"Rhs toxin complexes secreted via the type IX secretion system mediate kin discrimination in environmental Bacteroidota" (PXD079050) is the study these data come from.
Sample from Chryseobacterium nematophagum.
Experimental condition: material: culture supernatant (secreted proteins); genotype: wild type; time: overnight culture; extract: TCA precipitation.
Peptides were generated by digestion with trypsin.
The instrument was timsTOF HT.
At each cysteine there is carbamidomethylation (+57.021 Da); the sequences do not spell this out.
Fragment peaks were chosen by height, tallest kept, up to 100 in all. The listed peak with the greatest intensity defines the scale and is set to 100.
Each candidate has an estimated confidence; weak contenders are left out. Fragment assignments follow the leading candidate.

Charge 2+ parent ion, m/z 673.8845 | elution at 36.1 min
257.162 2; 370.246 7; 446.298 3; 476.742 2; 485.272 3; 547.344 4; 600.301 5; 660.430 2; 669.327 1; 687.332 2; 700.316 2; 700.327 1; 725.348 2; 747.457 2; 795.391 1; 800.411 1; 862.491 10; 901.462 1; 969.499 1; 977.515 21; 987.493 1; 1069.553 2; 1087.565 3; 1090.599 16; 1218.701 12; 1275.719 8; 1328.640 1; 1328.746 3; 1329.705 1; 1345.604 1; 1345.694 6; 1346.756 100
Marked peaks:
446.298 y4
547.344 y5 +T
660.430 y6 +I
747.457 y7 +S
862.491 y8 +D
977.515 y9 +D
1090.599 y10 +I
1218.701 y11 +K
1275.719 y12 +G
257.162 b3 +AGK
370.246 b4 +I
485.272 b5 +D
600.301 b6 +D
687.332 b7 +S
800.411 b8 +I
901.462 b9 +T
1087.565 b11 +SV
669.327 b7-H2O
1069.553 b11-H2O
1346.756 p
ID: AGKIDDSITSVLK
Certainty: 99%
Close rivals: none
Modified residues: none; Elemental formula: C58H103N15O21; Intensity explained: 90%; Protein match: ATP synthase subunit alpha (atpA, A0A3M7L6V7); Location: 502-514; Observed mass: 1345.754 Da